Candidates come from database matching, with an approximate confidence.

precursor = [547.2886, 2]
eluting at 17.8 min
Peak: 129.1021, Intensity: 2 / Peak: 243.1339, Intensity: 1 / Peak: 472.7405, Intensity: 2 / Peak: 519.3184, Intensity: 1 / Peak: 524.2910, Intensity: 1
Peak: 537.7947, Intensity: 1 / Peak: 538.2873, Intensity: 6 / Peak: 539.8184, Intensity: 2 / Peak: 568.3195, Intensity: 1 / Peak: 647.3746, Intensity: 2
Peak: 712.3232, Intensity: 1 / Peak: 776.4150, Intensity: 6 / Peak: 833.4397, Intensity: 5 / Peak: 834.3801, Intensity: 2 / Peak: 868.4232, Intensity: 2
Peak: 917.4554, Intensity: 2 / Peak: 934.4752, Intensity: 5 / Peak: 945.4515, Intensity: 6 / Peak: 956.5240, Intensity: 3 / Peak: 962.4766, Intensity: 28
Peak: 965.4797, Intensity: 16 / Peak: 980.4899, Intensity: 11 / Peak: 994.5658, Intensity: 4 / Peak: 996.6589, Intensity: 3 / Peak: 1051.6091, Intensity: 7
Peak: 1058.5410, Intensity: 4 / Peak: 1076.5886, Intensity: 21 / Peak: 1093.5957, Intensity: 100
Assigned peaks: 712.32 y6, 868.42 y7, 965.48 y8, 519.32 b4, 647.37 b5, 776.42 b6, 833.44 b7, 962.48 b8, 243.13 y2-H2O, 945.45 b8-NH3, 472.74 b8-H2O 2+, 538.29 precursor-H2O 2+
Interpretation: KPRHQEGEI
Est. probability: 90%
Mods: none
Monoisotopic mass: 1092.5676 Da
Precursor mass error: -4.5 ppm
Explained intensity: 31%
Cleavages seen: 8 of 8
Protein match: Large ribosomal subunit protein eL6 (RPL6, Q02878)
Residues: 224-232
Species: Homo sapiens
Precursor neutral mass: 1092.563 Da

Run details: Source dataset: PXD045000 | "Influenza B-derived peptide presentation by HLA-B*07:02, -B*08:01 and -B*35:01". This sample is of Homo sapiens origin. Sample details: strain: C1R.B*07:02; material: B-lymphoblastoid cells; genotype: transfected with HLA-B*07:02; treatment: uninfected; extract: HLA class I peptides immunopurified with W6/32 antibody; fraction: pool 5. Digestion enzyme: none used. The measurements were made on Q Exactive.